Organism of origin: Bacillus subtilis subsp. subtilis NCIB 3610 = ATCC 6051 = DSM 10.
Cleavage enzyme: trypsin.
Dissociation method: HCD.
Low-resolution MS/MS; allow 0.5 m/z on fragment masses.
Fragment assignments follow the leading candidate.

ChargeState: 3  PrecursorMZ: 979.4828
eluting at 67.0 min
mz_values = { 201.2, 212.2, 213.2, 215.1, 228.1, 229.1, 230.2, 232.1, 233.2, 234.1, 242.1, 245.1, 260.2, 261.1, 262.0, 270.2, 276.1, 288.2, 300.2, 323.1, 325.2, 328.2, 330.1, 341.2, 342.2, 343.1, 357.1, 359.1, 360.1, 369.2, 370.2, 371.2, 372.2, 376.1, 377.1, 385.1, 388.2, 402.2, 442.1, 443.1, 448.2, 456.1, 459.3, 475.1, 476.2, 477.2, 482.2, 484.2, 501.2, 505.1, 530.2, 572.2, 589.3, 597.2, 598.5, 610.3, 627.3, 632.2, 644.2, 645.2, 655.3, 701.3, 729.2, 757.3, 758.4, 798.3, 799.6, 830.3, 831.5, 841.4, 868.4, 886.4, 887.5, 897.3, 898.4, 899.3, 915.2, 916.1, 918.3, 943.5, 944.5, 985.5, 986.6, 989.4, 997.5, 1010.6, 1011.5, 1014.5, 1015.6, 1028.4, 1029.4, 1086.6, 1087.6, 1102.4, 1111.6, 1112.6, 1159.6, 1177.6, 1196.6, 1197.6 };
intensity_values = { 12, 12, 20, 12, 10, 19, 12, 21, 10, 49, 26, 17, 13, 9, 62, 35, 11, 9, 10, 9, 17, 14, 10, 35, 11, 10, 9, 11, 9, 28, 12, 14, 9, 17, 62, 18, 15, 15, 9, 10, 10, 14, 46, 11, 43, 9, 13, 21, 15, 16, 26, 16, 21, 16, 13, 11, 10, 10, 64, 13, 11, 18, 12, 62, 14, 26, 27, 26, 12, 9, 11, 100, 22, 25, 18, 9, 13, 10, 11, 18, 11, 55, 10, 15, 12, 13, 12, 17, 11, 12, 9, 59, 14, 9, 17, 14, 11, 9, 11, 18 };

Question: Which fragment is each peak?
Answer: [(830.3, "y7"), (242.1, "b2"), (897.3, "b8-H2O"), (943.5, "y8"), (701.3, "y6 or a7"), (1014.5, "y9"), (388.2, "y3"), (501.2, "y4 or a5"), (260.2, "y2"), (729.2, "b7"), (997.5, "b17 2+ or y9-NH3"), (831.5, "y7 iso1"), (1028.4, "b9"), (944.5, "y8 iso1"), (1015.6, "y9 iso1"), (1029.4, "b9 iso1"), (841.4, "y14 2+"), (357.1, "b3"), (1177.6, "y10")]

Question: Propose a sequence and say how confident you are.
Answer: IQDDGAEWIINPYDEYAIEEAIQLK, confident

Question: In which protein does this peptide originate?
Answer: Electron transfer flavoprotein subunit beta (etfB, P94550), residues 24 to 48.